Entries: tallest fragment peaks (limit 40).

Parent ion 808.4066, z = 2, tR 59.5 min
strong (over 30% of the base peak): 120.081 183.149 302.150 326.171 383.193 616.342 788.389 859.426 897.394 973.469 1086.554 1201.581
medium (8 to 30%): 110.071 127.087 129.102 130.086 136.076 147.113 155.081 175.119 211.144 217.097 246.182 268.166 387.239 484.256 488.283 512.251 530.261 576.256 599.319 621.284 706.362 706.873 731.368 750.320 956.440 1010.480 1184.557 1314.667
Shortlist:
* FGPLDLNAGDQNQVK 0.99
Mods: none
Chemical formula: C70H110N20O24
Calculated mass: 1614.8002 Da
Bond coverage: 12 of 14
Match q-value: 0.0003
Identified fragments:
- 120.081: Imm-F
- 127.087: internal-GP-CO
- 129.102: y1-H2O
- 130.086: y1-NH3
- 147.113: y1
- 155.081: internal-GP
- 183.149: internal-PL-CO
- 211.144: internal-PL
- 246.182: y2
- 268.166: internal-GPL
- 302.150: b3
- 326.171: internal-PLD
- 383.193: internal-GPLD
- 488.283: y4
- 512.251: b5-H2O
- 530.261: b5
- 599.319: y5-NH3
- 616.342: y5
- 706.362: y13 2+
- 731.368: y6
- 788.389: y7
- 859.426: y8
- 956.440: y9-NH3
- 973.469: y9
- 1086.554: y10
- 1184.557: y11-NH3
- 1201.581: y11
- 1314.667: y12

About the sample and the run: The digest was prepared with trypsin. Instrument: Orbitrap Exploris 480, HCD.